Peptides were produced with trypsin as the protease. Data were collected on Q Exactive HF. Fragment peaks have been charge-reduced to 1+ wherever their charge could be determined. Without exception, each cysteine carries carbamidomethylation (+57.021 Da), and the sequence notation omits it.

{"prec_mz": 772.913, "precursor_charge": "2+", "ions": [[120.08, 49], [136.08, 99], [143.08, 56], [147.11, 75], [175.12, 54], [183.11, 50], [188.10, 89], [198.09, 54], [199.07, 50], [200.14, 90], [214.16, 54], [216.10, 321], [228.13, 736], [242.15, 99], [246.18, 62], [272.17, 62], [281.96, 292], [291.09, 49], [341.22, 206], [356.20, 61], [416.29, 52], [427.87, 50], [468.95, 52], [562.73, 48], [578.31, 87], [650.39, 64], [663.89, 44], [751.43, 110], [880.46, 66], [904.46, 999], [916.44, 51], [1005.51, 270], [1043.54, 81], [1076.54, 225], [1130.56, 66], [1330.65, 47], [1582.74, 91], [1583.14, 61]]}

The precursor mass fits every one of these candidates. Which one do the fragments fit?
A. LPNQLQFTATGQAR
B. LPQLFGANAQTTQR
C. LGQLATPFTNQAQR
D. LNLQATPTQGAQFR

Answer: D
b and y ions matched in the spectrum: 1 for A, 1 for B, 2 for C and 7 for D.

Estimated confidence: 99%
Fragment ions:
y8	904.46
b2	228.13
y9	1005.51
y10	1076.54
b3	341.22
LQ internal	242.15
a2	200.14
y5	578.31
y1	175.12
imm F	120.08